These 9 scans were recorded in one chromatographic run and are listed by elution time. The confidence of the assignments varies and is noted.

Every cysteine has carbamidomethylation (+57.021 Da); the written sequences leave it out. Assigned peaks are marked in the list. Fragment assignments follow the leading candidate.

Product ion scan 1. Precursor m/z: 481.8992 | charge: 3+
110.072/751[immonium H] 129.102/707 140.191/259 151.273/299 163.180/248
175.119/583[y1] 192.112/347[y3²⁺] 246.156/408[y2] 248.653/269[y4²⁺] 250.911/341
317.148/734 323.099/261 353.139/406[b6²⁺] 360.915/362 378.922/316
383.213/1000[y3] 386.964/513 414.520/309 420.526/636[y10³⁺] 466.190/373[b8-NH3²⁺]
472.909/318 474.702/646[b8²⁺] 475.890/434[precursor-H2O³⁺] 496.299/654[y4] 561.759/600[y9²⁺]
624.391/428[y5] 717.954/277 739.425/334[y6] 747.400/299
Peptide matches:
1. LAHMVDDKLHAR with a calcium ion in place of two protons (+37.947 Da) (unlocalised) - 90%
Neutral mass: 1442.676 Da

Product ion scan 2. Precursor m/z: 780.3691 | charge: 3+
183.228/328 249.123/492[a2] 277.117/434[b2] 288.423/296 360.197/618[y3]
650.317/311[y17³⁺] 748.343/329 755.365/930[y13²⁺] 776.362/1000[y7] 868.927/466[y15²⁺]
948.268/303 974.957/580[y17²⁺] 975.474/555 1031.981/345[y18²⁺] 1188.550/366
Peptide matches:
1. FENPDQVPHHAYKPFGN[Deamidated]GQR - 90%
Share of listed intensity explained: 70%
Neutral mass: 2338.085 Da

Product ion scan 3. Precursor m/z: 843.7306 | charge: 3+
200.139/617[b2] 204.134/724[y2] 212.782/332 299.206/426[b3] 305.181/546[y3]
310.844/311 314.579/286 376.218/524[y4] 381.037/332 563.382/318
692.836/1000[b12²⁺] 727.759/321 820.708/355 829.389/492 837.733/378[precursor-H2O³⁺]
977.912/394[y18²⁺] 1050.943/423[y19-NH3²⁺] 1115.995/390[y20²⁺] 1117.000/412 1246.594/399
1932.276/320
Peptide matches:
1. AKVLYITAHPHDEATSYSMATGK plus a calcium ion in place of two protons (+37.947 Da), site not determined - 40%
Neutral mass: 2528.170 Da

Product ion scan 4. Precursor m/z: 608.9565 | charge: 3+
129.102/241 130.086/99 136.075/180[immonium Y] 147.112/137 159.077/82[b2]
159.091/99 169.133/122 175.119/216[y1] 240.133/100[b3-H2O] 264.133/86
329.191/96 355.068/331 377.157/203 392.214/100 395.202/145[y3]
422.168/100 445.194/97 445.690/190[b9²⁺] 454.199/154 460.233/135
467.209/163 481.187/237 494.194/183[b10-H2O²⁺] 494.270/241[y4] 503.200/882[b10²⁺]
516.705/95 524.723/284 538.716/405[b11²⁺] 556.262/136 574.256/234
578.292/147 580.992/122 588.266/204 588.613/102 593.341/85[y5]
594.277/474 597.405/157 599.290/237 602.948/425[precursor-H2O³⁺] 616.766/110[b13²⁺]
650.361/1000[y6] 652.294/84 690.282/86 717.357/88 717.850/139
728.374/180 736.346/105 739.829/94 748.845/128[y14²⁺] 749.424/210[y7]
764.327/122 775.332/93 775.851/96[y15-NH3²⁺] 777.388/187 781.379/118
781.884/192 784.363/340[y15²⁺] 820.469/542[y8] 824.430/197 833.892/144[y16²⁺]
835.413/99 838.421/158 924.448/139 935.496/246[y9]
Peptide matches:
1. GTVASLGEHDAVGVVYGR, carrying a calcium ion in place of two protons (+37.947 Da) at an undetermined site - 90%
Neutral mass: 1823.848 Da

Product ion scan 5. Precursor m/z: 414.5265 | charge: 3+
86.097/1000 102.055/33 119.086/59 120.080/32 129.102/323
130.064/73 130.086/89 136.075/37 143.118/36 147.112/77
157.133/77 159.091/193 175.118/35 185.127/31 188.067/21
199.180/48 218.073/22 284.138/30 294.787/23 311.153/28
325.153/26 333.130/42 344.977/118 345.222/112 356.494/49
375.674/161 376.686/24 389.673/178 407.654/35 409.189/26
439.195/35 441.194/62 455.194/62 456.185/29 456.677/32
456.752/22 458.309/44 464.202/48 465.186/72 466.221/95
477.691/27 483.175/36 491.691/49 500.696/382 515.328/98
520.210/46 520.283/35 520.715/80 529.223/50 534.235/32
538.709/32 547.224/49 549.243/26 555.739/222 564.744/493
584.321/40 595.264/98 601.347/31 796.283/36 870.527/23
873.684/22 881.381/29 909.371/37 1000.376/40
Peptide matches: not identified
Neutral mass: 1240.558 Da

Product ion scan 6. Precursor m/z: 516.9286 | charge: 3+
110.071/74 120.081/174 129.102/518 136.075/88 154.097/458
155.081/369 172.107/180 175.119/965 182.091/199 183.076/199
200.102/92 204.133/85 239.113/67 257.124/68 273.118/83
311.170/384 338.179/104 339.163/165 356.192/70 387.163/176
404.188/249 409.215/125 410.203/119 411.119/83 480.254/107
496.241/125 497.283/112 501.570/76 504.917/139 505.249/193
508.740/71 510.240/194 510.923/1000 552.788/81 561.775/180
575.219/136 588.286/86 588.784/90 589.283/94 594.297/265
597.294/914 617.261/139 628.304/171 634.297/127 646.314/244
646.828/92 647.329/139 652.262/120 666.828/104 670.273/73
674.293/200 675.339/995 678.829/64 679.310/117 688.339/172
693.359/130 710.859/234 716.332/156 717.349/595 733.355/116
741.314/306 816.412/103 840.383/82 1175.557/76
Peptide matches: no confident match
Neutral mass: 1547.764 Da

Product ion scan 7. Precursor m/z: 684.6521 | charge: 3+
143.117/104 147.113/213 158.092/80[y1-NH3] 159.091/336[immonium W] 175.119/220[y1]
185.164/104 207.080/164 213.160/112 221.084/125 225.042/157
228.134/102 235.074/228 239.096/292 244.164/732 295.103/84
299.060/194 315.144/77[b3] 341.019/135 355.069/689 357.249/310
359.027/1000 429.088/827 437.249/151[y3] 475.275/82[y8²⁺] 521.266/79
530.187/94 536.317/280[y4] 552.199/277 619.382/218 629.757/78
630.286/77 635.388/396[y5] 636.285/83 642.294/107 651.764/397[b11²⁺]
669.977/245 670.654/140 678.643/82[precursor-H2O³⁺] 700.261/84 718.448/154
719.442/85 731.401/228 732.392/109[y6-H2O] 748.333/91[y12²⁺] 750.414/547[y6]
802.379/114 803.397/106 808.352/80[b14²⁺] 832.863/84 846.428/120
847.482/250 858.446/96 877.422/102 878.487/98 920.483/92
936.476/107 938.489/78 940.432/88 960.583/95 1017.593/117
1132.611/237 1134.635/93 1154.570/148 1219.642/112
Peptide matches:
1. GAWLEYETDAKDVVYVR + a calcium ion in place of two protons (+37.947 Da) (site open) - 90%
Neutral mass: 2050.934 Da

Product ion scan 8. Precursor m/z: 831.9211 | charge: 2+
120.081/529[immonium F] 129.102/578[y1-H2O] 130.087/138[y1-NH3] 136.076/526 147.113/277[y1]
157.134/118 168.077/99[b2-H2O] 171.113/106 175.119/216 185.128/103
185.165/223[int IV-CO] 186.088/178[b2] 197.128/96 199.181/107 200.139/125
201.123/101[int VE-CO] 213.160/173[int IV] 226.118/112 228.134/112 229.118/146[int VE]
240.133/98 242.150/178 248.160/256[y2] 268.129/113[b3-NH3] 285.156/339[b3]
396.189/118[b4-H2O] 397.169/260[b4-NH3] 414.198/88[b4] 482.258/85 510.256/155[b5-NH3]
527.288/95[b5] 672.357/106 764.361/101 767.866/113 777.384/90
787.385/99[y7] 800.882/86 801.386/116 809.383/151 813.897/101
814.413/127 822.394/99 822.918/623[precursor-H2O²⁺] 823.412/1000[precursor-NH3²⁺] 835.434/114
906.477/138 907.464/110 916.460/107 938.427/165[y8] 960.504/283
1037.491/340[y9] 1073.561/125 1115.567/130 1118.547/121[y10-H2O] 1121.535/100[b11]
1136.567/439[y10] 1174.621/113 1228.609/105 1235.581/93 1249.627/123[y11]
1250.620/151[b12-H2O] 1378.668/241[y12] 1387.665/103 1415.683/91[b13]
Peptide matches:
1. QGVEIVVESTGFFTK with a sodium ion in place of a proton (+21.982 Da); the site is not settled - 90%
Neutral mass: 1661.828 Da

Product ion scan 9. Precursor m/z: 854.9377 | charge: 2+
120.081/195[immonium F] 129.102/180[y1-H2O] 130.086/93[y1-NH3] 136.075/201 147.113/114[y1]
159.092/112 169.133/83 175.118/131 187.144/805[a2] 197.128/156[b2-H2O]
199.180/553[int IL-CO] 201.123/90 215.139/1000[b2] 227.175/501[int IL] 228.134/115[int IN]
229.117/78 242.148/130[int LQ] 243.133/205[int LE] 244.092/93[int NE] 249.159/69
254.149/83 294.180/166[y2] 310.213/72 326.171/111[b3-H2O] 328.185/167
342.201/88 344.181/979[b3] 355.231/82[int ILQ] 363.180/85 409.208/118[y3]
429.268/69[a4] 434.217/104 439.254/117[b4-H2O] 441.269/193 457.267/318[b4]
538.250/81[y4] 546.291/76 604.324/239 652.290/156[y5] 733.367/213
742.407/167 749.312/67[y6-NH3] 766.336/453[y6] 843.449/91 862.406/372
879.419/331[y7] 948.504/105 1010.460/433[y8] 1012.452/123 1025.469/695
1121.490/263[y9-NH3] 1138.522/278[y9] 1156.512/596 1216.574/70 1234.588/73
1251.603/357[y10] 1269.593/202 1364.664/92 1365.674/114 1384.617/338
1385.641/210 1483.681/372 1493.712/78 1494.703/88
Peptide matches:
1. TLEILQMINNEDFK picked at isotope +1 - 99%
Share of listed intensity explained: 59%
Neutral mass: 1707.861 Da (M+1 peak)

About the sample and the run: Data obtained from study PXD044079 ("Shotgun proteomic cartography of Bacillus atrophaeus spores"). The sample under study is from Bacillus atrophaeus ATCC 9372. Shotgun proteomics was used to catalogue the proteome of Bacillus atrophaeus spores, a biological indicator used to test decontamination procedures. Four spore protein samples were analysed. Experimental condition: strain: ATCC 9372; material: spores; extract: SDS-PAGE single band, trypsin digest. The protease used was trypsin. Instrument | Q Exactive HF.